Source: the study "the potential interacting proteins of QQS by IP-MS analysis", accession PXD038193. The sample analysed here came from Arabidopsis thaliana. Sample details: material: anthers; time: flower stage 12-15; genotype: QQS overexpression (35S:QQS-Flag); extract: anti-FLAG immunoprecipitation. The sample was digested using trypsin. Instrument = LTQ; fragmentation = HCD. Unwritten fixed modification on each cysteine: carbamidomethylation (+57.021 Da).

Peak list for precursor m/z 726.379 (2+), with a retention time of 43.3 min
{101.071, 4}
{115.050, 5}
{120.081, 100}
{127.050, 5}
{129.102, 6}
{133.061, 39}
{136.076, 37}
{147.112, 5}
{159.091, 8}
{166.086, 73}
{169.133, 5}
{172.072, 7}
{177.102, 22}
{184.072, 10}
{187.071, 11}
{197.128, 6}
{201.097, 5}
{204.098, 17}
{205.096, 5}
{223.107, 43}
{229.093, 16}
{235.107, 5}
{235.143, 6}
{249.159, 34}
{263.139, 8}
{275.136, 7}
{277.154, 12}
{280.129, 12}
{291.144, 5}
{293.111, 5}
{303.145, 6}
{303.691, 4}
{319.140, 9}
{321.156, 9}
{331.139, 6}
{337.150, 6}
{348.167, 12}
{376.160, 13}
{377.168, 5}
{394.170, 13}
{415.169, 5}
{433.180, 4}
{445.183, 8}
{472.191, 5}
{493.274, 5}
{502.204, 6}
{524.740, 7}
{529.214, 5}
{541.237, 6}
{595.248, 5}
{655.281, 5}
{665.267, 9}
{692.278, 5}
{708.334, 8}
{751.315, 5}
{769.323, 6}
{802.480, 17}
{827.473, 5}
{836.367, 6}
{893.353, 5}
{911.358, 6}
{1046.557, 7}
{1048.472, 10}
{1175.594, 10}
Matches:
* IYEDEPVLQAFK, very likely, 90%
Mods: none
Bonds covered: 5 of 11
Residues whose order the peaks leave open: I1-Y2, D4-E5, P6-L8, Q9-F11
Ion assignments:
147.112 y1
493.274 y4
802.480 y7
1046.557 y9
1175.594 y10
277.154 b2
129.102 y1-H2O
249.159 a2
101.071 Q immonium
120.081 F immonium
136.076 Y immonium